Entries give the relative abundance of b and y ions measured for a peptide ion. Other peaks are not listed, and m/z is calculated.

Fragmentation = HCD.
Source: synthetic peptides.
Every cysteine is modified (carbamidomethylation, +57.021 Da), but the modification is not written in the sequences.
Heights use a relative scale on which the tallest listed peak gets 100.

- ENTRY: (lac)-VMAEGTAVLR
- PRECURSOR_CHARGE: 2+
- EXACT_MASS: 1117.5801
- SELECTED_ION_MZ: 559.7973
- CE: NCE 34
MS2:
175.119  100 = y1;
288.203  2 = y2;
303.137  8 = b2;
387.271  2 = y3;
458.309  2 = y4;
560.238  2 = b5;
616.378  10 = y6;
745.420  13 = y7;
816.457  14 = y8;
947.498  4 = y9

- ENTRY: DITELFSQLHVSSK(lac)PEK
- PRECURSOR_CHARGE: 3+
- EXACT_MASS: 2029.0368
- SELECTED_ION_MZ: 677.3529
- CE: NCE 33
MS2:
147.113  33 = y1;
229.118  100 = b2;
276.155  4 = y2;
330.166  18 = b3;
373.208  64 = y3;
459.209  11 = b4;
492.261  10 = y8²⁺;
573.324  7 = y4;
612.833  5 = y10²⁺;
656.349  28 = y11²⁺;
660.356  11 = y5;
719.361  5 = b6;
729.883  39 = y12²⁺;
747.388  43 = y6;
786.425  36 = y13²⁺;
846.457  36 = y7;
850.946  13 = y14²⁺;
901.470  32 = y15²⁺;
983.516  46 = y8;
1096.600  17 = y9;
1311.690  21 = y11

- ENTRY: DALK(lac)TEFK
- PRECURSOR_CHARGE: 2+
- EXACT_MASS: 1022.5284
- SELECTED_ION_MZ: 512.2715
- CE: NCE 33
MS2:
147.113  16 = y1;
187.071  43 = b2;
294.181  47 = y2;
300.155  6 = b3;
362.697  4 = y5²⁺;
419.239  19 = y6²⁺;
423.224  12 = y3;
500.271  2 = b4;
524.271  66 = y4;
724.388  100 = y5;
837.472  59 = y6;
908.509  2 = y7

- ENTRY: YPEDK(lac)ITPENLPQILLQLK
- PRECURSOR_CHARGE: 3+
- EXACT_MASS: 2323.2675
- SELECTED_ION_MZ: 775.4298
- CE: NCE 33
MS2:
147.113  9 = y1;
260.197  9 = y2;
261.123  3 = b2;
353.158  1 = b5²⁺;
388.255  11 = y3;
390.166  3 = b3;
428.287  1 = y7²⁺;
460.224  5 = b7²⁺;
476.813  34 = y8²⁺;
501.340  20 = y4;
505.193  6 = b4;
508.750  1 = b8²⁺;
533.355  1 = y9²⁺;
573.272  1 = b9²⁺;
614.424  21 = y5;
630.293  1 = b10²⁺;
686.835  7 = b11²⁺;
703.424  2 = y12²⁺;
705.309  16 = b5;
727.508  26 = y6;
818.393  21 = b6;
855.566  12 = y7;
919.441  30 = b7;
952.619  100 = y8;
1016.494  1 = b8;
1065.703  3 = y9;
1145.536  11 = b9;
1179.746  4 = y10;
1259.579  18 = b10;
1372.663  7 = b11;
1405.841  2 = y12;
1597.774  1 = b13

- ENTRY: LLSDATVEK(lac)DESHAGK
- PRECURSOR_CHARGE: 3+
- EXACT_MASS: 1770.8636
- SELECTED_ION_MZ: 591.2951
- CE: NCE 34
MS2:
147.113  26 = y1;
204.134  23 = y2;
227.175  33 = b2;
275.171  35 = y3;
314.207  3 = b3;
372.170  2 = y7²⁺;
412.230  16 = y4;
429.234  21 = b4;
472.228  5 = y8²⁺;
499.262  20 = y5;
500.271  5 = b5;
536.749  7 = y9²⁺;
586.283  12 = y10²⁺;
628.305  27 = y6;
636.807  15 = y11²⁺;
637.312  12 = b11²⁺;
672.326  11 = y12²⁺;
729.839  4 = y13²⁺;
743.332  52 = y7;
773.355  20 = y14²⁺;
829.897  7 = y15²⁺;
943.448  60 = y8;
1072.491  100 = y9;
1171.559  43 = y10;
1272.607  22 = y11;
1273.616  12 = b11;
1343.644  3 = y12

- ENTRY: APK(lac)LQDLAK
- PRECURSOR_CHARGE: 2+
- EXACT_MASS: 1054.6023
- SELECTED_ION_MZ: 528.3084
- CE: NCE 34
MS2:
147.113  26 = y1;
169.097  8 = b2;
218.150  15 = y2;
331.234  14 = y3;
363.195  1 = b6²⁺;
369.213  26 = b3;
444.263  3 = y7²⁺;
446.261  9 = y4;
482.297  4 = b4;
492.790  100 = y8²⁺;
574.320  16 = y5;
610.356  1 = b5;
687.404  39 = y6;
725.383  10 = b6;
838.467  7 = b7;
887.520  36 = y7;
984.572  5 = y8

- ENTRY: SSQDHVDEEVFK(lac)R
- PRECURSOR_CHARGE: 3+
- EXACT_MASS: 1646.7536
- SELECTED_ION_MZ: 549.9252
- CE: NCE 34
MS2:
175.071  19 = b2;
175.119  100 = y1;
261.655  17 = y3²⁺;
375.235  32 = y2;
522.303  98 = y3;
555.216  26 = b5;
621.372  64 = y4;
673.323  12 = y10²⁺;
750.414  19 = y5;
769.311  23 = b7;
898.354  35 = b8;
994.484  23 = y7;
1027.396  28 = b9;
1093.552  14 = y8

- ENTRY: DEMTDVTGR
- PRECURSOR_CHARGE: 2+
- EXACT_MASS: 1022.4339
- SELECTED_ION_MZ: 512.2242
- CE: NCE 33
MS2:
175.119  17 = y1;
232.140  10 = y2;
245.077  83 = b2;
333.188  24 = y3;
432.257  49 = y4;
477.165  3 = b4;
547.283  54 = y5;
648.331  100 = y6;
779.372  70 = y7

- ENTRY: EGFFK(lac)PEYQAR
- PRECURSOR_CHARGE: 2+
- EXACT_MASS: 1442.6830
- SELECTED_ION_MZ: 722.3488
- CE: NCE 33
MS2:
175.119  10 = y1;
187.071  6 = b2;
246.156  1 = y2;
334.140  10 = b3;
374.215  2 = y3;
382.190  2 = y6²⁺;
454.213  1 = b7²⁺;
481.208  1 = b4;
482.248  2 = y7²⁺;
537.278  8 = y4;
666.321  2 = y5;
763.373  100 = y6;
963.489  17 = y7;
1110.558  10 = y8

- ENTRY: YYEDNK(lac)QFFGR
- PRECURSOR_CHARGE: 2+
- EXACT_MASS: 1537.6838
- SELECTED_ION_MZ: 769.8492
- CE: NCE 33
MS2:
175.119  20 = y1;
232.140  32 = y2;
327.134  24 = b2;
379.209  30 = y3;
456.177  2 = b3;
526.277  40 = y4;
571.203  3 = b4;
654.336  37 = y5;
685.246  3 = b5;
854.452  24 = y6;
885.362  2 = b6;
968.495  45 = y7;
1083.522  65 = y8;
1212.564  100 = y9;
1375.628  18 = y10

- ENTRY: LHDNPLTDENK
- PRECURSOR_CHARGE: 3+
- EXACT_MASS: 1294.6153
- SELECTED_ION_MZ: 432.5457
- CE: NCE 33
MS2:
131.081  5 = y2²⁺;
147.113  9 = y1;
240.614  1 = b4²⁺;
251.150  23 = b2;
261.156  22 = y2;
289.140  2 = b5²⁺;
366.177  12 = b3;
390.198  9 = y3;
408.709  1 = y7²⁺;
480.220  100 = b4;
505.225  11 = y4;
577.273  20 = b5;
606.273  48 = y5;
690.357  1 = b6;
719.357  2 = y6

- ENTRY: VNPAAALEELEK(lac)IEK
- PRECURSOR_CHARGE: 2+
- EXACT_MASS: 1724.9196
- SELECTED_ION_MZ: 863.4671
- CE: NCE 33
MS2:
147.113  21 = y1;
214.119  66 = b2;
276.155  22 = y2;
311.171  83 = b3;
382.208  16 = b4;
389.239  18 = y3;
453.246  11 = b5;
524.283  17 = b6;
589.356  37 = y4;
718.398  28 = y5;
756.911  49 = y13²⁺;
831.482  27 = y6;
960.525  40 = y7;
1089.567  100 = y8;
1202.651  78 = y9;
1273.689  84 = y10;
1344.726  77 = y11;
1415.763  25 = y12;
1512.816  31 = y13

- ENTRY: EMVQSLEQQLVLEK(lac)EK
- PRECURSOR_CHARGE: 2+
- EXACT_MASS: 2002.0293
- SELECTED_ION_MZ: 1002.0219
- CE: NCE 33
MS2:
147.113  22 = y1;
261.090  76 = b2;
276.155  29 = y2;
360.159  16 = b3;
476.271  79 = y3;
605.314  67 = y4;
718.398  100 = y5;
817.467  46 = y6;
930.551  47 = y7;
1058.609  39 = y8;
1073.493  12 = b9;
1186.668  31 = y9;
1315.710  68 = y10;
1428.794  26 = y11;
1515.826  55 = y12